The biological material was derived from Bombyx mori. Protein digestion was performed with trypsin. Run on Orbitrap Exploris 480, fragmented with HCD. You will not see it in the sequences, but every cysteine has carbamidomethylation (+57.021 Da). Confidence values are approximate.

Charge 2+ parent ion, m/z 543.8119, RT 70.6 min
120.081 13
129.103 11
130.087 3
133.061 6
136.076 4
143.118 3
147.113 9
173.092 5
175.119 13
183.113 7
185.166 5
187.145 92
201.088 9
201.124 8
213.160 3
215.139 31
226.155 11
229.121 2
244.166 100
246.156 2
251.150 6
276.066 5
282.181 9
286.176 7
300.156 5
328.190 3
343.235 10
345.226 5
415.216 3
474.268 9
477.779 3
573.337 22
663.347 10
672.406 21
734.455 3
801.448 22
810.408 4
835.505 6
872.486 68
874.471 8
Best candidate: TLAEVVEVAR
How sure: 0.99
Modified residues: none; Formula: C47H83N13O16; Monoisotopic mass: 1085.6081 Da; Precursor error: +1.1 ppm; Intensity explained: 58%; Bonds covered: 8 of 9; Source protein: Malic enzyme (100101182, A0A8R2GBT1); Protein positions: 439-448; Protein's organism: Bombyx mori; Neutral mass: 1085.609 Da; Order taken from the database: T1-L2
Assignments:
m/z 175.119: y1
m/z 246.156: y2
m/z 345.226: y3
m/z 474.268: y4
m/z 573.337: y5
m/z 672.406: y6
m/z 801.448: y7
m/z 872.486: y8
m/z 215.139: b2
m/z 286.176: b3
m/z 415.216: b4
m/z 328.190: y6-NH3++
m/z 187.145: a2
m/z 173.092: internal AE-CO
m/z 201.088: internal AE
m/z 201.124: internal EV-CO
m/z 229.121: internal EV
m/z 300.156: internal AEV